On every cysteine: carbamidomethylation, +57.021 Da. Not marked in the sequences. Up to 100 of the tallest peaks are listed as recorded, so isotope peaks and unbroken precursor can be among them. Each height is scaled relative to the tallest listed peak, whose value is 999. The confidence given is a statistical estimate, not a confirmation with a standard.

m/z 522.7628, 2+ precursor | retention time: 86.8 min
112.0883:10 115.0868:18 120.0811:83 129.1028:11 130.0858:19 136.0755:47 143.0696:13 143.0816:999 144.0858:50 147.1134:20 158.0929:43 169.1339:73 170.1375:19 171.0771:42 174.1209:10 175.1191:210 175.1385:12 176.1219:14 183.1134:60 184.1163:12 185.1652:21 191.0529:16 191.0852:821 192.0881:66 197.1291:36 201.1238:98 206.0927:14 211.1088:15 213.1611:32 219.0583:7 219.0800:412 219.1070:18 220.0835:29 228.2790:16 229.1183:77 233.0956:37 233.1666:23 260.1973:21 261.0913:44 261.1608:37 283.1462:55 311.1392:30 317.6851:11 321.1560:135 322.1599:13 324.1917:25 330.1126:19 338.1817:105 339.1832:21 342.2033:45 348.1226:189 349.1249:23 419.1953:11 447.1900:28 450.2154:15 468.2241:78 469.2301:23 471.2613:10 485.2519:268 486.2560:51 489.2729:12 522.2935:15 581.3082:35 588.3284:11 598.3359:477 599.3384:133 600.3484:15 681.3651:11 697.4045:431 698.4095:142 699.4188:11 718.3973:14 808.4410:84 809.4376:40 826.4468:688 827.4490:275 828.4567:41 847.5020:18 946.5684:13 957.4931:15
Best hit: SMEVLFYR
P(correct): 0.99
Molecular formula: C48H73N11O13S; Matched intensity: 78%; Backbone bonds with an ion: 7 of 7; Protein: Proteasome subunit beta (A0A8R2ALR6); Position in protein: 217-224; Precursor neutral mass: 1043.511 Da
Assigned peaks:
112.0883	imm. R-NH3
120.0811	imm. F
136.0755	imm. Y
158.0929	y1-NH3
175.1191	y1
176.1219	y1 isotope
185.1652	internal VL-CO
191.0852	a2
192.0881	a2 isotope
201.1238	internal EV-CO
211.1088	internal EV-H2O
213.1611	internal VL
219.0800	b2
220.0835	b2 isotope
229.1183	internal EV
233.0956	internal ME-CO
233.1666	internal LF-CO
261.0913	internal ME
261.1608	internal LF
283.1462	internal FY-CO
311.1392	internal FY
321.1560	y2-NH3
322.1599	y2-NH3 isotope
324.1917	internal EVL-H2O
330.1126	b3-H2O
338.1817	y2
339.1832	y2 isotope
342.2033	internal EVL
348.1226	b3
349.1249	b3 isotope
419.1953	a4
447.1900	b4
468.2241	y3-NH3
469.2301	y3-NH3 isotope
485.2519	y3
486.2560	y3 isotope
489.2729	internal EVLF
581.3082	y4-NH3
598.3359	y4
599.3384	y4 isotope
697.4045	y5
698.4095	y5 isotope
699.4188	y5 2nd isotope
808.4410	y6-H2O
809.4376	y6-H2O isotope
826.4468	y6
827.4490	y6 isotope
828.4567	y6 2nd isotope
957.4931	y7

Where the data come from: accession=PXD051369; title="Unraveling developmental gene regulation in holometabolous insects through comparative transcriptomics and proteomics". Derived from Bombyx mori. The sample: material: whole animal; time: egg, freshly laid (white); stage: egg. The protein sample was treated with trypsin for digestion. How were the spectra acquired? On Orbitrap Exploris 480, using HCD.